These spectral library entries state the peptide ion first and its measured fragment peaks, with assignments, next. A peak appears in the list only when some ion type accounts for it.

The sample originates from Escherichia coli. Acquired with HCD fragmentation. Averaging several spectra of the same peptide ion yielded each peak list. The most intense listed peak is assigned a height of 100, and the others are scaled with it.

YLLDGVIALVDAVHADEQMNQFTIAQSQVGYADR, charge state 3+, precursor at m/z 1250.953
272.126	10	internal DGV
277.156	53	b2
290.148	9	y2
361.185	20	y3
505.268	14	b4
524.249	9	y4
581.270	47	y5
633.364	17	a6
661.359	26	b6
680.338	22	y6
774.442	9	b7
808.399	16	y7
845.479	13	b8
895.430	45	y8
1023.488	40	y9
1094.527	100	y10
1205.056	12	y21^2
1207.614	37	y11
1308.661	49	y12
1347.625	11	y24^2
1397.161	11	y25^2
1453.704	14	y26^2
1455.726	32	y13
1489.219	23	y27^2
1537.254	11	y28-17^2
1545.758	29	y28^2
1583.781	11	y14
1623.800	12	y30^2
1697.832	14	y15
1737.845	12	y32^2
Estimated confidence: 0.99